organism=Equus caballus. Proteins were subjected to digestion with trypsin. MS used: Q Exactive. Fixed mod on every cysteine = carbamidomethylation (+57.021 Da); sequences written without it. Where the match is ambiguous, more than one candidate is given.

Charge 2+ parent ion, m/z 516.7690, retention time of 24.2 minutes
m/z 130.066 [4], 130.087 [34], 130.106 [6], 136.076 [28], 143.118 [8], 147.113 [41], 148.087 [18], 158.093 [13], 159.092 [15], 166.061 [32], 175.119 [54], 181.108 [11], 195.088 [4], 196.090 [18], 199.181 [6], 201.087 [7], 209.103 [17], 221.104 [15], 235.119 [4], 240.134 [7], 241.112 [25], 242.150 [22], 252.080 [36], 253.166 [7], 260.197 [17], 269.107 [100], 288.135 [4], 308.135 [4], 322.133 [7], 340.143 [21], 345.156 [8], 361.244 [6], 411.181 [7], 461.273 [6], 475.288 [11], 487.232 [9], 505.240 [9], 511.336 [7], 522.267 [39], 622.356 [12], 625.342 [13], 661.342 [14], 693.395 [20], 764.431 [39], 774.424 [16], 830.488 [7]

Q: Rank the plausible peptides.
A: MHAAFGGTLK
Confidence: 99%

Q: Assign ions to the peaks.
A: b2 = 269.107, y1 = 147.113, y8 = 764.431, y1-NH3 = 130.087, a2 = 241.112, b3 = 340.143, y7 = 693.395, y2 = 260.197, int. HA = 209.103, y6 = 622.356, int. HA-CO = 181.108, y5 = 475.288, b3-H2O = 322.133, b4 = 411.181, y3 = 361.244, b6^2+ = 308.135

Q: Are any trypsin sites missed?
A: Missed cleavages: none.